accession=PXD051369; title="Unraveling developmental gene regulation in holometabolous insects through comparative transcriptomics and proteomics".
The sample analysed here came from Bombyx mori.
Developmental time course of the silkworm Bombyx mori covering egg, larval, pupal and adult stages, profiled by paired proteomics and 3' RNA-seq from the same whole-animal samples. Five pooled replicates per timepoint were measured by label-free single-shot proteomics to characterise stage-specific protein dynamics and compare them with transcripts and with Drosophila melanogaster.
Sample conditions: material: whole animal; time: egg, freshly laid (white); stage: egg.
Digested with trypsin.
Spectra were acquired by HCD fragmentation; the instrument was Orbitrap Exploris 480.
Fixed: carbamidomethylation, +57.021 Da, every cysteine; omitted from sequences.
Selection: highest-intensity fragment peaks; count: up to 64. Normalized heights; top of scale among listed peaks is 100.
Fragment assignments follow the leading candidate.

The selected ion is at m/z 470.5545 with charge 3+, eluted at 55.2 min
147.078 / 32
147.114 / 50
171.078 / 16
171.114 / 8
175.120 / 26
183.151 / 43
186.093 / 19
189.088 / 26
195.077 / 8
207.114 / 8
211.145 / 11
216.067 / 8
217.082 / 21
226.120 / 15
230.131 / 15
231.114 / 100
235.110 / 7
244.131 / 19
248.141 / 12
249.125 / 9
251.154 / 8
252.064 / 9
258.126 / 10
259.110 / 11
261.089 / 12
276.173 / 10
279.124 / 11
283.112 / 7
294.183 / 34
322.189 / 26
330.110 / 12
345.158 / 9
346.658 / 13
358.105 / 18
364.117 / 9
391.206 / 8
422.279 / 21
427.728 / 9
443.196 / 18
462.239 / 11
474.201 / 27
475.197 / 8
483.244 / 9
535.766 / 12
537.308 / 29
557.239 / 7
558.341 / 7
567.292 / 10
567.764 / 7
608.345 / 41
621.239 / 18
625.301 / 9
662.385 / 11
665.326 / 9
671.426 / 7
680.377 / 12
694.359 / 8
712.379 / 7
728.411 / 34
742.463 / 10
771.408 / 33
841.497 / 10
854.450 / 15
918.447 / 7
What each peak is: {"147.114": "y_1+", "294.183": "y_2+", "422.279": "y_3+", "537.308": "y_4+", "608.345": "y_5+", "771.408": "y_6+", "918.447": "y_7+", "567.764": "y_9++", "276.173": "y_2-H2O+", "854.450": "y_7-CH4SO+", "535.766": "y_9-CH4SO++", "258.126": "b_2-H2O+", "259.110": "b_2-NH3+", "345.158": "b_3-H2O+", "474.201": "b_4-H2O+", "621.239": "b_5-H2O+", "248.141": "a_2+", "364.117": "internal SEM(+15.99)", "462.239": "internal ADKF"}
Rank 1: QFSEM(+15.99)YADKFK
Chance of being right: 99%
Monoisotopic mass: 1408.6333 Da
Backbone bonds with an ion: 8 of 10
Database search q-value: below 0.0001
Neutral mass: 1408.642 Da
Order not shown by the fragments: Q1-F2, S3-E4